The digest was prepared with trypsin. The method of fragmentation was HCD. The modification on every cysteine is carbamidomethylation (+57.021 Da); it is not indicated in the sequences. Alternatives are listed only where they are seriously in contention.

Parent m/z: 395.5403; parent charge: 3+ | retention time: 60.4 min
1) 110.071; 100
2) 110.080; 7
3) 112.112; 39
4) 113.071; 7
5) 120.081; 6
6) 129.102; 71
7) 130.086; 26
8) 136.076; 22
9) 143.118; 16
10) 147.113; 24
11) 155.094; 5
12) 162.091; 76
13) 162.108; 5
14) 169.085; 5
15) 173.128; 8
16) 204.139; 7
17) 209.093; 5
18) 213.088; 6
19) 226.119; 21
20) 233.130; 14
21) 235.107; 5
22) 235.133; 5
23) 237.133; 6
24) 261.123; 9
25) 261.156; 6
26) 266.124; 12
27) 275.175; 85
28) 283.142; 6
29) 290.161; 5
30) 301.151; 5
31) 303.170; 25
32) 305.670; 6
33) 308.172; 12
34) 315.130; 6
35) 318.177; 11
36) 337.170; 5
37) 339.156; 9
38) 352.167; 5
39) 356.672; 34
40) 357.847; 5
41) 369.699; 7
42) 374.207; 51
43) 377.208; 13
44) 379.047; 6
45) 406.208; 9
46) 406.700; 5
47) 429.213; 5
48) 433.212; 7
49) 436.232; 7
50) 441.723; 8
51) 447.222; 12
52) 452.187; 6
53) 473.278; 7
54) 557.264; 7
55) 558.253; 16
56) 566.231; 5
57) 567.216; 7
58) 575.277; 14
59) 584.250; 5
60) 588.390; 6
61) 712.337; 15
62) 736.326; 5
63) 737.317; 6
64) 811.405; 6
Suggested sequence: [Delta:H(2)C(2)]-LYAVHQEGNK (good, 90%)
Modified residues: an acetaldehyde adduct on the N-terminus; Intensity explained: 70%; Bonds covered: 8 of 9; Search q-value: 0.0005; Observed mass: 1183.599 Da
Fragment matches: 110.071 is immonium H, 112.112 is a1, 129.102 is y1-H2O, 130.086 is y1-NH3, 136.076 is immonium Y, 147.113 is y1, 235.107 is internal-YA, 237.133 is internal-VH, 261.156 is y2, 266.124 is internal-HQ, 275.175 is a2, 301.151 is y3-NH3, 303.170 is b2, 305.670 is b5++, 308.172 is internal-AVH, 315.130 is internal-QEG, 318.177 is y3, 356.672 is y6++, 369.699 is b6++, 374.207 is b3, 406.208 is y7++, 429.213 is y4-H2O, 433.212 is y8-NH3++, 436.232 is internal-AVHQ, 441.723 is y8++, 447.222 is y4, 452.187 is internal-HQEG, 473.278 is b4, 557.264 is y5-H2O, 558.253 is y5-NH3, 575.277 is y5, 712.337 is y6, 811.405 is y7